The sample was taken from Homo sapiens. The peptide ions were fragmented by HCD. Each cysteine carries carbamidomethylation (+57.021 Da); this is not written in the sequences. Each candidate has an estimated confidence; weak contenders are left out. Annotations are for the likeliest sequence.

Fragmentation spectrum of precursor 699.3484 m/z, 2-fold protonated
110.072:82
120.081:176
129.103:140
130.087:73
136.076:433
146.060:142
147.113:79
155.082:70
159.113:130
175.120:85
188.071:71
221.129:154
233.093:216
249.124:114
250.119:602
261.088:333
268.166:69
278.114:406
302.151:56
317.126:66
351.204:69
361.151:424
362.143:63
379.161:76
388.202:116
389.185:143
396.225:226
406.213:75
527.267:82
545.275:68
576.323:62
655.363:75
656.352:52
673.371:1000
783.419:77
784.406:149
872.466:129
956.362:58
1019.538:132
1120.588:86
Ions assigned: 120.081 -> immonium F | 129.103 -> y1-H2O | 130.087 -> y1-NH3 | 136.076 -> immonium Y | 147.113 -> y1 | 155.082 -> int. PG | 221.129 -> int. TF-CO | 249.124 -> int. TF | 250.119 -> a2 | 261.088 -> b2-NH3 | 268.166 -> int. PGI | 278.114 -> b2 | 361.151 -> b3-H2O | 379.161 -> b3 | 388.202 -> y3-H2O | 389.185 -> y3-NH3 | 396.225 -> int. QPGI | 406.213 -> y3 | 527.267 -> int. PGIQM | 576.323 -> y5 | 673.371 -> y6 | 784.406 -> y7-NH3 | 872.466 -> y8 | 1019.538 -> y9 | 1120.588 -> y10
ID: NYTFAQPGIQMK - confident
Calculated mass: 1396.6809 Da | Matched intensity: 80% | Bond coverage: 7 of 11 | Protein: TBC1 domain family member 22A (TBC1D22A, Q8WUA7) | Protein positions: 377-388 | Protein's organism: Homo sapiens | Precursor neutral mass: 1396.682 Da | Order taken from the database: N1-Y2, A5-Q6, G8-I9, Q10-M11